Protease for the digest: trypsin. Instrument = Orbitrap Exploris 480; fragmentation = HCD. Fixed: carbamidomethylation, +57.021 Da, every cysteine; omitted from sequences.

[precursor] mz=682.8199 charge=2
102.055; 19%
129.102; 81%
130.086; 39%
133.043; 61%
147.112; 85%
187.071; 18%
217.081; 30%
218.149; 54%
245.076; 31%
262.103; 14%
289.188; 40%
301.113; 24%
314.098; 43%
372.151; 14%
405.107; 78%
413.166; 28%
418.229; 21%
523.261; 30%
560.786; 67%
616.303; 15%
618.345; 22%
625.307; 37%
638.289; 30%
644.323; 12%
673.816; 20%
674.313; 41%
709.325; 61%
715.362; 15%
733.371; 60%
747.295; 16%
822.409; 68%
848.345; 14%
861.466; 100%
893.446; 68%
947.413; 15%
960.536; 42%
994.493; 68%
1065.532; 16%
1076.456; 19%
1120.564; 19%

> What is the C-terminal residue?
Lysine, K.

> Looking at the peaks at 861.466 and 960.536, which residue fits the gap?
The match is valine (V): gap 99.070, residue mass 99.068.

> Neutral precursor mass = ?
Neutral mass: 1363.625 Da; formula: (m/z − 1.00728) × 2.

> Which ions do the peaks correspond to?
102.055 is immonium E, 129.102 is y1-H2O, 130.086 is y1-NH3, 133.043 is immonium C(cam), 147.112 is y1, 217.081 is a2, 218.149 is y2, 245.076 is b2, 289.188 is y3, 405.107 is b3, 418.229 is y4, 560.786 is y10 2+, 616.303 is y11-H2O 2+, 618.345 is y6, 625.307 is y11 2+, 673.816 is p-H2O 2+, 674.313 is p-NH3 2+, 715.362 is y7-H2O, 733.371 is y7, 747.295 is b6, 848.345 is b7, 861.466 is y8, 947.413 is b8, 960.536 is y9, 1076.456 is b9, 1120.564 is y10

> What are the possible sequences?
1. DECVKDTVEAAK (99%)

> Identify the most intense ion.
At m/z 861.466 the ion is y8, which denotes the last 8 residues (KDTVEAAK), charge 1+.

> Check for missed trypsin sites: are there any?
After K5; 1 in total.

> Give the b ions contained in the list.
b2, b3, b6, b7, b8 and b9.